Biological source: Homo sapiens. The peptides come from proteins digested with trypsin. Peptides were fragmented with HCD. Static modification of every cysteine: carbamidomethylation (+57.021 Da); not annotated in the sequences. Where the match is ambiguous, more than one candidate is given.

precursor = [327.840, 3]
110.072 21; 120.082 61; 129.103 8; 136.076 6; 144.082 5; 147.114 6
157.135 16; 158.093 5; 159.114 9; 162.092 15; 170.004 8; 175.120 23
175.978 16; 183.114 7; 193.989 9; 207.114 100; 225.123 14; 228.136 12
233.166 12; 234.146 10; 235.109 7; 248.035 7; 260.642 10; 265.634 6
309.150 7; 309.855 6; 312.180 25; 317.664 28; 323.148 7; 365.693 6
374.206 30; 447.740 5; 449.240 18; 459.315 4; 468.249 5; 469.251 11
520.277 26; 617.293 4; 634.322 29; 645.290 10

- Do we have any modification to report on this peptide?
  No modification to report.

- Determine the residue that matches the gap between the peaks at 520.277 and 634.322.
  Observed difference: 114.045. Matching residue: asparagine (N). Residue mass: 114.043.

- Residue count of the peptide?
  8 residues long.

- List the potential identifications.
  SFLNAHHR, probability 99%

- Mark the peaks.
  207.114 a(2); 120.082 immonium F; 374.206 y(6)++; 634.322 y(5); 317.664 y(5)++; 520.277 y(4); 312.180 y(2); 175.120 y(1); 110.072 immonium H; 449.240 y(3); 225.123 y(3)++; 228.136 internal-LN; 260.642 y(4)++; 235.109 b(2); 323.148 internal-NAH; 309.150 y(5)-NH3++; 365.693 y(6)-NH3++; 447.740 y(7)++; 158.093 y(1)-NH3; 617.293 y(5)-NH3

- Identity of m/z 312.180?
  At m/z 312.180: y(2), corresponding to the last 2 residues (HR), charge 1+.

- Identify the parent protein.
  Neuroendocrine secretory protein 55 (GNAS, O95467), residues 63 to 70.